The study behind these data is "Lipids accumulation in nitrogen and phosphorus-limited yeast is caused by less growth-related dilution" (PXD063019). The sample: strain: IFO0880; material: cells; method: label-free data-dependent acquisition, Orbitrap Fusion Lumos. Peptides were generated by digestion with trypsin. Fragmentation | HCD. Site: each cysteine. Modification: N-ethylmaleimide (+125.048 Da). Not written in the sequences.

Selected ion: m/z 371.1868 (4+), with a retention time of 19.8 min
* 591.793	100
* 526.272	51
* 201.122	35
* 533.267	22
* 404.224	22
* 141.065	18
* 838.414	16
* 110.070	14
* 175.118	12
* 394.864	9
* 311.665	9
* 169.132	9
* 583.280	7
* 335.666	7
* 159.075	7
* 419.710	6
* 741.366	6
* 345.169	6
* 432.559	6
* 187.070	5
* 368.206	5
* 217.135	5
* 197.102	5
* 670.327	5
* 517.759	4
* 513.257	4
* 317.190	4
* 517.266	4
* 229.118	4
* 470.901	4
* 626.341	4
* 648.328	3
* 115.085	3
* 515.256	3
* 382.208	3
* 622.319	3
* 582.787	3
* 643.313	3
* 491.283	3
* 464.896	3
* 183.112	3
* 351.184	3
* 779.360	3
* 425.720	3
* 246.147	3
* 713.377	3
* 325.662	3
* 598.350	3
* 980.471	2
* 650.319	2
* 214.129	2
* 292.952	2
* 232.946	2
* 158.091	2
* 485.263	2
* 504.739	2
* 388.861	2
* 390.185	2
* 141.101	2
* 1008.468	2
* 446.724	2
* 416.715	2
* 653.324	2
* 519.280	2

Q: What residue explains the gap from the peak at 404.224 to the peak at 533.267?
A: The spacing of 129.043 matches glutamate (E), whose residue mass is 129.043.

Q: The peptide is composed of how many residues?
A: Residue count: 14.

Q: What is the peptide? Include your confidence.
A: ADLMGRPAHESAAR
Reliability: firm

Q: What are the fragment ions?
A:
y1	175.12
y3	317.19
y4	404.22
y5	533.27
y6	670.33
y6(2+)	335.67
y8	838.41
y8(2+)	419.71
y10(2+)	526.27
y10(3+)	351.18
y11(2+)	591.79
y11(3+)	394.86
y12(2+)	648.33
y12(3+)	432.56
y13(3+)	470.90
b2	187.07
b7	741.37
y1-NH3	158.09
y5-H2O	515.26
y10-H2O(2+)	517.27
y10-NH3(2+)	517.76
y11-H2O(2+)	582.79
a2	159.08
a7	713.38
internal DL-CO	201.12
internal GR	214.13
internal DL	229.12
internal MGR	345.17
imm(H)	110.07

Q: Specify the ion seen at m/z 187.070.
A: m/z 187.070 is labelled b2, which refers to the first 2 residues (AD), charge 1+.

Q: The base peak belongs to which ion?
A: That's y11(2+) at m/z 591.793, in other words the last 11 residues (MGRPAHESAAR), charge 2+.

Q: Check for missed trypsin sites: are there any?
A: It has none.